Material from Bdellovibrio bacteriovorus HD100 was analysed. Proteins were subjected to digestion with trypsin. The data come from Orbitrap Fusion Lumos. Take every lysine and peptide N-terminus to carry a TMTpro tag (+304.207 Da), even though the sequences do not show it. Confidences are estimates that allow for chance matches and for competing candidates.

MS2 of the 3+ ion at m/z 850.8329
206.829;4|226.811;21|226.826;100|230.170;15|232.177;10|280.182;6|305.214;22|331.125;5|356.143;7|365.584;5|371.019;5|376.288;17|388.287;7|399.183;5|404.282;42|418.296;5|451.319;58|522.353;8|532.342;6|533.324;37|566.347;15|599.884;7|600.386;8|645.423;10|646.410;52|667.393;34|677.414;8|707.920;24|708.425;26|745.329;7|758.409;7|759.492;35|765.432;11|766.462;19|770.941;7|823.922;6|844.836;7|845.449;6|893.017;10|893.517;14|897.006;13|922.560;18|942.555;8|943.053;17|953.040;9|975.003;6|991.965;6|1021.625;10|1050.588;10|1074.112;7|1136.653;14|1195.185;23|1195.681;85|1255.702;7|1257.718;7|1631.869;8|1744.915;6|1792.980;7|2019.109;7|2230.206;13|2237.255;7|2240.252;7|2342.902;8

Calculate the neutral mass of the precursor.
2549.477 Da, the result of (m/z minus 1.00728) times 3.

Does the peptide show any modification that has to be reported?
No, nothing to report.

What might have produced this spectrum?
VEIIYVDSEKVTDK
Conf.: 0.99

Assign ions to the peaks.
m/z 305.21: whole tag
m/z 376.29: a(1)
m/z 404.28: b(1)
m/z 451.32: y(1)
m/z 533.32: b(2)
m/z 566.35: y(2)
m/z 599.88: y(5)++
m/z 600.39: y(5)++ isotope
m/z 646.41: b(3)
m/z 667.39: y(3)
m/z 707.92: y(7)++
m/z 708.43: y(7)++ isotope
m/z 759.49: b(4)
m/z 765.43: y(8)++
m/z 766.46: y(4)
m/z 844.84: precursor-H2O+++
m/z 893.02: b(10)++
m/z 893.52: b(10)++ isotope
m/z 922.56: b(5)
m/z 942.56: b(11)++
m/z 943.05: b(11)++ isotope
m/z 953.04: y(11)++
m/z 1021.63: b(6)
m/z 1050.59: b(13)++
m/z 1074.11: y(13)++
m/z 1136.65: b(7)